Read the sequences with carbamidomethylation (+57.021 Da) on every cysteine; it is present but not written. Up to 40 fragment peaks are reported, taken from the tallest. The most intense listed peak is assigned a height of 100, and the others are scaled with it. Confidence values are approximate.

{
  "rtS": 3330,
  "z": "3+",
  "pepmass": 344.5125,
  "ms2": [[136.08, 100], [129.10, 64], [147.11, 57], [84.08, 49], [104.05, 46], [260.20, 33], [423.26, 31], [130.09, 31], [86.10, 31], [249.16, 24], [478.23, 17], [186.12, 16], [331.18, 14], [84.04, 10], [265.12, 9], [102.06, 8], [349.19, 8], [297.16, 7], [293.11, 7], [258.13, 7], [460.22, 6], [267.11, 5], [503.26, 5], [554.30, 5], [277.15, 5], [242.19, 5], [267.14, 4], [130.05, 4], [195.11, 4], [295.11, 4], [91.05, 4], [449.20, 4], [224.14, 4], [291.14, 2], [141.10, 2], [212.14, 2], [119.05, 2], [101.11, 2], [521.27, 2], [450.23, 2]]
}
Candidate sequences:
1) GKYEMYLK (prob. 99%)
Elemental formula: C48H74N10O13S; Precursor error: -0.1 ppm; Explained intensity: 92%; Bond coverage: 6 of 7
Peak annotations: 136.08 (imm. Y); 129.10 (y(1)-H2O); 147.11 (y(1)); 84.08 (imm. K-NH3); 104.05 (imm. M); 260.20 (y(2)); 423.26 (y(3)); 130.09 (y(1)-NH3); 86.10 (imm. L/I); 249.16 (YL-CO internal); 478.23 (b(4)); 186.12 (b(2)); 331.18 (b(3)-H2O); 84.04 (imm. E-H2O); 265.12 (YE-CO internal); 102.06 (imm. E); 349.19 (b(3)); 293.11 (YE internal); 460.22 (b(4)-H2O); 267.11 (MY-CO internal); 554.30 (y(4)); 277.15 (YL internal); 242.19 (y(2)-H2O); 295.11 (MY internal); 101.11 (imm. K); 450.23 (a(4))

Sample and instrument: Protease: trypsin. Run on Q Exactive Plus.